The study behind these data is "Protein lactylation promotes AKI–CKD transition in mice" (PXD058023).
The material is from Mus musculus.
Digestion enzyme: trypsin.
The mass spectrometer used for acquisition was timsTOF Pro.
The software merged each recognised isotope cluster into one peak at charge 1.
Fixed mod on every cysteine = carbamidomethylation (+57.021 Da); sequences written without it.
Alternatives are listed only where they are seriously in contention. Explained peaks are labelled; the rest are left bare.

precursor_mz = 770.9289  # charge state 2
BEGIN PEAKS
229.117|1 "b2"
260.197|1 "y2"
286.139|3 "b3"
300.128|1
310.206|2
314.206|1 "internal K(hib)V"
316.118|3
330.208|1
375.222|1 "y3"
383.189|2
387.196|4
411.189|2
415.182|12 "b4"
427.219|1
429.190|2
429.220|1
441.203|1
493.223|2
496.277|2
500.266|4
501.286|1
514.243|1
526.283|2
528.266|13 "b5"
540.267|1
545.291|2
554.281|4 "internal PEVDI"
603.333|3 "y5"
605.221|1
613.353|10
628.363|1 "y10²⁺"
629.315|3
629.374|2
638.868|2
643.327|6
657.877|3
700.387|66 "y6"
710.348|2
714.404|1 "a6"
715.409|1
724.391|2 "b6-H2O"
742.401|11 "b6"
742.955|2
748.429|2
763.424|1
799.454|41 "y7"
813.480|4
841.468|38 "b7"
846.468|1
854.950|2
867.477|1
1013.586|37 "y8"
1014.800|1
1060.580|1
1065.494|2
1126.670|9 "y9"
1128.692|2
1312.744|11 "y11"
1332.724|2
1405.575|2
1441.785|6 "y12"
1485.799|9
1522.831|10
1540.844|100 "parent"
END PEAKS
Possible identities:
* VEGEIK(hib)VPEVDIK	90%
Share of listed intensity explained: 77%; Cleavages seen: 10 of 12; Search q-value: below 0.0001; Protein: AHNAK nucleoprotein (Ahnak, E9Q616)